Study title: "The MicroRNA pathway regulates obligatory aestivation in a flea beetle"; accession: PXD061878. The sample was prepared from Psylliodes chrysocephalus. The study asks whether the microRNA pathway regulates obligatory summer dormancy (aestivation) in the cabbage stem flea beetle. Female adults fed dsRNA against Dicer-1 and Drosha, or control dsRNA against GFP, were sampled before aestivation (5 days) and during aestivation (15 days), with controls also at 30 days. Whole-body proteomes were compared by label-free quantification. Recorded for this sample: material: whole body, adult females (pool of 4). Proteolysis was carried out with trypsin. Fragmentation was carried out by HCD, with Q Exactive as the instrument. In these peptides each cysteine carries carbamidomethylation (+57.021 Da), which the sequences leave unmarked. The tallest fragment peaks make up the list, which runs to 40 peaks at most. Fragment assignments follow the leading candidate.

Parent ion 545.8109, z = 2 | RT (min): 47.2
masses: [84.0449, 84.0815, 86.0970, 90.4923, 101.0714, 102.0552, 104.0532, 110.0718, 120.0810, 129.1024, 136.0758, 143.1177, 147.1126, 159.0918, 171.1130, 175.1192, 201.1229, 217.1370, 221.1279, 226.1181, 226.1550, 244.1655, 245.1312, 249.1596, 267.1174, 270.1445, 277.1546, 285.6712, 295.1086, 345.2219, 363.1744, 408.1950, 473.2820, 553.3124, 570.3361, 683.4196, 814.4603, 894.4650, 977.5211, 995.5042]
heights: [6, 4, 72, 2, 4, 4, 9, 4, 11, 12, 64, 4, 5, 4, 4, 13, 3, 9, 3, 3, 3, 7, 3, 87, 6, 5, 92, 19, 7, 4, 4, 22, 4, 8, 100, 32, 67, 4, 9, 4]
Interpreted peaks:
* 175.1192 = y_1
* 345.2219 = y_3
* 473.2820 = y_4
* 570.3361 = y_5
* 285.6712 = y_5²⁺
* 683.4196 = y_6
* 814.4603 = y_7
* 977.5211 = y_8
* 277.1546 = b_2
* 408.1950 = b_3
* 553.3124 = y_5-NH3
* 249.1596 = a_2
* 143.1177 = int GL-CO
* 171.1130 = int GL
* 217.1370 = int ML-CO
* 226.1181 = int PQ
* 245.1312 = int ML
* 267.1174 = int YM-CO
* 295.1086 = int YM
* 84.0449 = Q-NH3 immonium
* 86.0970 = L/I immonium
* 101.0714 = Q immonium
* 104.0532 = M immonium
* 136.0758 = Y immonium
Match: LYMLPQGLR (confidence 90%)
Modifications: none; Calculated mass: 1089.6005 Da; Mass error: +6.2 ppm; Explained intensity: 89%; Backbone bonds with an ion: 7 of 8; From protein: Large ribosomal subunit protein mL46 (PSYICH_LOCUS13626, A0A9P0D7I6); Location: 160-168; Measured neutral mass: 1089.607 Da